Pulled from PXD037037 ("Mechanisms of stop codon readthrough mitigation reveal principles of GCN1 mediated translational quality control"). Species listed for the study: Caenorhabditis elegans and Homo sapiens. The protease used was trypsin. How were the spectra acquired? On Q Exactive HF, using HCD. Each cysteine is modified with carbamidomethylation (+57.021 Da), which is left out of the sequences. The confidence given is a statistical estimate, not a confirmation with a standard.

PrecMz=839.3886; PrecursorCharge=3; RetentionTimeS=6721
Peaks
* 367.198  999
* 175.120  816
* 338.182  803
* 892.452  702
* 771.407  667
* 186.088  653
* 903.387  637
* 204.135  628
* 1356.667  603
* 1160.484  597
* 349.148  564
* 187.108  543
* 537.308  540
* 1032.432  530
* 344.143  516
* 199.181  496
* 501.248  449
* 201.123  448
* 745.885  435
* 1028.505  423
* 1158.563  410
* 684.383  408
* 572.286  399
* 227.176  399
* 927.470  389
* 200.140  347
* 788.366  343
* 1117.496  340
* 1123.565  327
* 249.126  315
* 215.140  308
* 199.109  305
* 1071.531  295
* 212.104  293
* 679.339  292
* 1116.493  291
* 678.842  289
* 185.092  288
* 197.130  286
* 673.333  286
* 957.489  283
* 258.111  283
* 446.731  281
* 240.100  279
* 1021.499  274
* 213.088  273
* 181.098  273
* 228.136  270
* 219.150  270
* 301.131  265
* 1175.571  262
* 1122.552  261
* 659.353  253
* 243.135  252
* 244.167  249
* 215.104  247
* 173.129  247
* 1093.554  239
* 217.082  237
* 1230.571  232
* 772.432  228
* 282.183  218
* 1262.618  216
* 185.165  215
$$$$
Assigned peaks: 204.135 [y2+]; 367.198 [y3+]; 537.308 [y5+]; 684.383 [y6+]; 771.407 [y7+]; 957.489 [y8+]; 1071.531 [y9+]; 1158.563 [y10+]; 1356.667 [y12+]; 678.842 [y12++]; 201.123 [b2+]; 338.182 [b3+]; 501.248 [b4+]; 572.286 [b5+]; 673.333 [b6+]; 788.366 [b7+]; 903.387 [b8+]; 1032.432 [b9+]; 1160.484 [b10+]; 187.108 [y2-NH3+]; 173.129 [a2+]; 181.098 [int(PT-H2O)]; 199.109 [int(PT)]; 217.082 [int(TD)]; 240.100 [int(EQ-H2O)]; 258.111 [int(EQ)]; 301.131 [int(HY)]; 679.339 [y12++ isotope]
Potential peptides:
1. VTHYATDDEQPTSNWSFGIYGK (99%)
Modified residues: none
Formula: C113H158N28O38
Calculated mass: 2515.1292 Da
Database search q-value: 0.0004
Neutral mass: 2515.144 Da
Order not fixed by the main ion series: V1-T2, P11-T12, G18-I19, G21-K22